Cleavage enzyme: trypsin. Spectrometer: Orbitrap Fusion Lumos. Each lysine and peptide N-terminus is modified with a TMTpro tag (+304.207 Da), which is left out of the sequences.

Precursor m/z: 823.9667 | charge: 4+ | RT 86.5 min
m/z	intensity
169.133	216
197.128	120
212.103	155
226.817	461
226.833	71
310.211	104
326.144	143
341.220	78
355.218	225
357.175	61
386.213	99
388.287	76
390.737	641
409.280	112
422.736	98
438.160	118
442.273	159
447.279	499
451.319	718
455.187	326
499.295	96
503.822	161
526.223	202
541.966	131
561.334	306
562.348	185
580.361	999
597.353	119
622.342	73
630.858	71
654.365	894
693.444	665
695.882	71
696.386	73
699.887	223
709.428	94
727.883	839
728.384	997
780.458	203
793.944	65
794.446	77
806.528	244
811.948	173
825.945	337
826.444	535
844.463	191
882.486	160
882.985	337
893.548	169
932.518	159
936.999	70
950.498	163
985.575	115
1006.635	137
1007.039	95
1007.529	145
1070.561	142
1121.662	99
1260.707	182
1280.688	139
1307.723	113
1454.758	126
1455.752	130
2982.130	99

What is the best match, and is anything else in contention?
HGPLALIDADM[Oxidation]PVIVVAPNNELLEK
Match probability: 99%
Other candidates: none close

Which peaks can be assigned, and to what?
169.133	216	internal PV-CO
197.128	120	internal PV
212.103	155	internal PN
226.817	461	?
226.833	71	?
310.211	104	internal PVI
326.144	143	internal PNN
341.220	78	?
355.218	225	b4 2+
357.175	61	internal NEL
386.213	99	?
388.287	76	?
390.737	641	b5 2+
409.280	112	internal PVIV
422.736	98	?
438.160	118	?
442.273	159	b1
447.279	499	b6 2+
451.319	718	y1
455.187	326	internal PNNE
499.295	96	b2
503.822	161	b7 2+
526.223	202	?
541.966	131	?
561.334	306	b8 2+
562.348	185	y2-H2O
580.361	999	y2
597.353	119	?
622.342	73	y8-NH3 2+
630.858	71	y8 2+
654.365	894	b10 2+
693.444	665	y3
695.882	71	?
696.386	73	?
699.887	223	?
709.428	94	b4
727.883	839	b11 2+
728.384	997	b11 2+ M+1
780.458	203	?
793.944	65	?
794.446	77	?
806.528	244	y4
811.948	173	?
825.945	337	b13 2+
826.444	535	b13 2+ M+1
844.463	191	?
882.486	160	b14 2+
882.985	337	b14 2+ M+1
893.548	169	b6
932.518	159	?
936.999	70	?
950.498	163	?
985.575	115	?
1006.635	137	b7
1007.039	95	?
1007.529	145	?
1070.561	142	?
1121.662	99	b8
1260.707	182	y8
1280.688	139	?
1307.723	113	b10
1454.758	126	b11
1455.752	130	b11 M+1
2982.130	99	?
Probable second peptide in the scan: STENTEKWDSLLPLPEPYVVPGGR/4 at m/z 823.95, with y4 386.21, y8 844.46, y10 1070.56, y12 1280.69